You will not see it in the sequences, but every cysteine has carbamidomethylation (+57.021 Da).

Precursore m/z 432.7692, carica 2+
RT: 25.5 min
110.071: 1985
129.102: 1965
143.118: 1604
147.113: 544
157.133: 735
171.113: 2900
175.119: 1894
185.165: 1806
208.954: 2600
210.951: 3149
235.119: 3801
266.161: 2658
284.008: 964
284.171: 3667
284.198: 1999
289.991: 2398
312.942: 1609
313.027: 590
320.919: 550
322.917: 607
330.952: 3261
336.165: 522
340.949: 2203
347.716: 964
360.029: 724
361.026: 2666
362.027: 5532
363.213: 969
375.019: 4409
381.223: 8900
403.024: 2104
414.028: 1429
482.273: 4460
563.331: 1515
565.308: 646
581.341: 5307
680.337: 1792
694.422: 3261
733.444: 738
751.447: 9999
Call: LGLVTPHK - 0.99
Intensity explained: 57%
Bond coverage: 7 of 7
Residues whose order the peaks leave open: none
Annotated peaks: y1 at 147.11, y2 at 284.17, y3 at 381.22, y4 at 482.27, y5 at 581.34, y6 at 694.42, y6^2+ at 347.72, y7 at 751.45, b2 at 171.11, b3 at 284.20, y1-18 at 129.10, y2-18 at 266.16, y3-18 at 363.21, y5-18 at 563.33, a2 at 143.12, internal-PH at 235.12, internal-TPH at 336.17, immonium H at 110.07

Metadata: The sample analysed here came from Homo sapiens. Ion dissociation was performed by HCD.